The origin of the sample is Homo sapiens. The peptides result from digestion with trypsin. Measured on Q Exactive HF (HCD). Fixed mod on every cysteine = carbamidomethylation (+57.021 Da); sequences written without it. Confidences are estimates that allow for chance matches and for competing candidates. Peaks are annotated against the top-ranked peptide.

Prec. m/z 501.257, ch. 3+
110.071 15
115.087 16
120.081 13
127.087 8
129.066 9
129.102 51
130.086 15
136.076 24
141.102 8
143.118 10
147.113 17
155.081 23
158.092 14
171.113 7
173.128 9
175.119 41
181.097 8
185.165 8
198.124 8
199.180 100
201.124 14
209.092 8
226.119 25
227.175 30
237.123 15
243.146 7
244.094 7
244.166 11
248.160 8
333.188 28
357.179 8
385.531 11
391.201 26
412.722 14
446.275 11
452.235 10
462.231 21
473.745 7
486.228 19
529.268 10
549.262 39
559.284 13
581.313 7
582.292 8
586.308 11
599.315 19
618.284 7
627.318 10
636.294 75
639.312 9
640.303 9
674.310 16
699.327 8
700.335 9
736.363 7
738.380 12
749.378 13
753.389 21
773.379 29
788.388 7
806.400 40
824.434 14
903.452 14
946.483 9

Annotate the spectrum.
{"175.119": "y1", "333.188": "y3", "462.231": "y4", "549.262": "y5", "636.294": "y6", "749.378": "y7", "806.400": "y8", "903.452": "y9", "243.146": "b2", "486.228": "b4", "599.315": "b5", "753.389": "b7", "158.092": "y1-NH3", "618.284": "y6-H2O", "788.388": "y8-H2O", "226.119": "b2-NH3", "582.292": "b5-NH3", "736.363": "b7-NH3", "357.179": "int. QDL"}

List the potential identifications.
NKQDLPGLSSESAR [very high, 99%]

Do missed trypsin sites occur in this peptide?
The missed-cleavage count is 1, with no cut after K2.

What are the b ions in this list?
b2, b4, b5 and b7.

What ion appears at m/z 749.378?
The annotation at m/z 749.378 is y7, which stands for the last 7 residues (LSSESAR), charge 1+.

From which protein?
Shugoshin 2 (SGO2, Q562F6), residues 325 to 338.